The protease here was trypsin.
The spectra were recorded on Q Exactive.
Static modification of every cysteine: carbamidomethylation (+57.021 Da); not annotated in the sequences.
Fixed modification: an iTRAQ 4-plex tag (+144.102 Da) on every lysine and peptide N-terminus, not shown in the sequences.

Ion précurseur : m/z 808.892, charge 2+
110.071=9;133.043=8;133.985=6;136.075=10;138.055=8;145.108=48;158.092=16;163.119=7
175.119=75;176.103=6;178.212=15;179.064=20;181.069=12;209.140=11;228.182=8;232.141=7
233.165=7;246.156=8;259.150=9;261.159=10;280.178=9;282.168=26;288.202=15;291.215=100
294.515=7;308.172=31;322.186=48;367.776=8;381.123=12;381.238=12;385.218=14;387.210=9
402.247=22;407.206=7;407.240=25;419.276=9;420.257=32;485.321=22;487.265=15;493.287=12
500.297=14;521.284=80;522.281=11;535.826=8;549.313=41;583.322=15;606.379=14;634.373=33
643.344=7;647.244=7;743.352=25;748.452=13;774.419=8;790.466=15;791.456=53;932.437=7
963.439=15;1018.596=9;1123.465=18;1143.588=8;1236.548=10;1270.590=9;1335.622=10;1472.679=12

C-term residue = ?
It is lysine (K).

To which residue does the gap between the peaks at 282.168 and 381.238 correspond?
The residue matching the gap of 99.070 is valine (V), residue mass 99.068.

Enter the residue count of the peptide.
A total of 10 residues.

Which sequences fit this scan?
  HVLCGYCYEK, 99%

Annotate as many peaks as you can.
immonium H = 110.07; immonium C(cam) = 133.04; immonium Y = 136.08; cleaved tag = 145.11; b_1 = 282.17; y_1 = 291.22; int(CGY) = 381.12; b_2 = 381.24; y_2-H2O = 402.25; y_2 = 420.26; y_3 = 583.32; y_4 = 743.35; y_6 = 963.44; y_7 = 1123.47; y_8 = 1236.55; y_9 = 1335.62

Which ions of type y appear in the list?
y1, y2, y3, y4, y6, y7, y8 and y9.

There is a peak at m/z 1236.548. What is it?
It is y_8 at m/z 1236.548: the last 8 residues (LCGYCYEK), charge 1+.